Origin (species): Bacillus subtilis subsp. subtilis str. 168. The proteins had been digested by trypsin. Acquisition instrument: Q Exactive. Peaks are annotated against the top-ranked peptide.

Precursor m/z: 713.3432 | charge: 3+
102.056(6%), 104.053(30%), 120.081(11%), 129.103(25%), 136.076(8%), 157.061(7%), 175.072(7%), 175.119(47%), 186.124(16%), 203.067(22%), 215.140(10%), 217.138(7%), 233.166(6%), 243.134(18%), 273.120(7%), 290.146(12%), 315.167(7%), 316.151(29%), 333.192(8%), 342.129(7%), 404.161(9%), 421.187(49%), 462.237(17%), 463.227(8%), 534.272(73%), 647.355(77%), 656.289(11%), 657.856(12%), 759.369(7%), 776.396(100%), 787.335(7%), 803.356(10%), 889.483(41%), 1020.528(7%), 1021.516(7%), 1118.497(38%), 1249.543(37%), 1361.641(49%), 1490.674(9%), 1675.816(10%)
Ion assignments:
* 175.119 = y1 +R
* 290.146 = y2 +D
* 421.187 = y3 +M
* 534.272 = y4 +I
* 647.355 = y5 +L
* 776.396 = y6 +E
* 889.483 = y7 +L
* 1020.528 = y8 +M
* 1361.641 = y11 +PDE
* 1675.816 = y14 +GKE
* 203.067 = b2 +SD
* 316.151 = b3 +I
* 1118.497 = b10
* 1249.543 = b11 +M
* 273.120 = y2-17
* 404.161 = y3-17
* 759.369 = b7-18
* 175.072 = a2
* 186.124 = internal GK
* 215.140 = internal LE-28
* 243.134 = internal LE
* 315.167 = internal GKE
* 333.192 = internal FGK
* 342.129 = internal EPD
* 462.237 = internal FGKE
* 102.056 = imm. E
* 104.053 = imm. M
* 120.081 = imm. F
Candidate peptides:
* SDIFGKEPDEMLELIMDR (prob. 0.99)
Mods: none
Formula: C92H148N22O32S2
Calculated mass: 2137.0071 Da
Precursor error: +0.3 ppm
Share of listed intensity explained: 87%
Protein: Protein translocase subunit SecA (secA, P28366)
Position in protein: 674-691
Organism: Bacillus subtilis
Measured neutral mass: 2137.008 Da
Order not fixed by the main ion series: S1-D2, G5-E7, P8-E10